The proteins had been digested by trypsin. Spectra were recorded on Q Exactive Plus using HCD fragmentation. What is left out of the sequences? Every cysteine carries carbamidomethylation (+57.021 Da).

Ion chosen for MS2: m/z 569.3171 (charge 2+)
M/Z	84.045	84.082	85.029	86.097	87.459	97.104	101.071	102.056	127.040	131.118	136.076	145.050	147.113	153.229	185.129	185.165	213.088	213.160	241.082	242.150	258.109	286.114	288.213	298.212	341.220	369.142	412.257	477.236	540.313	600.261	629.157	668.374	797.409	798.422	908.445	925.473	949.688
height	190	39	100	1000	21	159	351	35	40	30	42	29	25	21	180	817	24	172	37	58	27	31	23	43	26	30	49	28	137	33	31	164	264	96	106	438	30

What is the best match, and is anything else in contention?
VIQEQQNLR(+10)
Posterior probability: 99%
Other possibilities: none found

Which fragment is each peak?
  84.045 imm(E-H2O)
  86.097 imm(L/I)
  101.071 imm(Q)
  102.056 imm(E)
  185.129 y1
  185.165 a2
  213.160 b2
  242.150 internal IQ
  258.109 internal QE
  298.212 y2
  341.220 b3
  412.257 y3
  540.313 y4
  668.374 y5
  797.409 y6
  908.445 y7-NH3
  925.473 y7

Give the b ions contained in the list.
b2 and b3.